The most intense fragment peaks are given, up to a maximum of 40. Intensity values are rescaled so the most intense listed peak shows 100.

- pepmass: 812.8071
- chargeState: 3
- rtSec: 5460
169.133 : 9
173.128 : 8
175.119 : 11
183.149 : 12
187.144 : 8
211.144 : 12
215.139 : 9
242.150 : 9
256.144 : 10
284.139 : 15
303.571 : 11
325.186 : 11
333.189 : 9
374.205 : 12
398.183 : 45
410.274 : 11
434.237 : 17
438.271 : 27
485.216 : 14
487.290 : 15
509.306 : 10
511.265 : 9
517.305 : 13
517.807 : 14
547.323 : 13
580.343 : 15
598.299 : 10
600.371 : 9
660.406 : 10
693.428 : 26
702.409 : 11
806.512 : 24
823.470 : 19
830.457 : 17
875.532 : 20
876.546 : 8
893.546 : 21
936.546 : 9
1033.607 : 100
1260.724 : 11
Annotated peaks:
1033.607 y8
398.183 internal PWN
438.271 b5
693.428 b8
806.512 b9
893.546 b10
875.532 b10-H2O
823.470 y6
434.237 y3
580.343 b7
487.290 internal LPLY
284.139 internal PW
485.216 internal SPWN
517.807 y8 2+ isotope
517.305 y8 2+
547.323 y4
183.149 internal LP-CO
374.205 internal PLY
211.144 internal LP
325.186 b4
1260.724 y10
410.274 a5
660.406 y5
256.144 internal PW-CO
509.306 b6
600.371 internal PLYLL
215.139 internal LT
936.546 y7
242.150 internal GIA
333.189 y2
511.265 internal PWNL
187.144 internal LT-CO
Candidate: APVGIAALISPWNLPLYLLTWK
Chance of being right: 99%
Other possibilities: none close
Elemental formula: C121H186N26O27
Calculated mass: 2435.3981 Da
Bond coverage: 15 of 21
Neutral mass: 2435.399 Da

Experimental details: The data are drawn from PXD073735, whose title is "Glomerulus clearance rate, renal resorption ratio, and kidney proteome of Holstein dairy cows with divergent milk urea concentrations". The sample comes from Bos taurus. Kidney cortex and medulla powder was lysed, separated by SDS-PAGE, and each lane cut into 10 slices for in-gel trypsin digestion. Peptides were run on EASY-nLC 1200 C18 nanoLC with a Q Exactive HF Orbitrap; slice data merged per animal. Conditions of this sample: strain: German Holstein; material: kidney cortex and medulla; medium: total mixed ration, 15% crude protein. Digestion: trypsin. Source instrument: Q Exactive HF.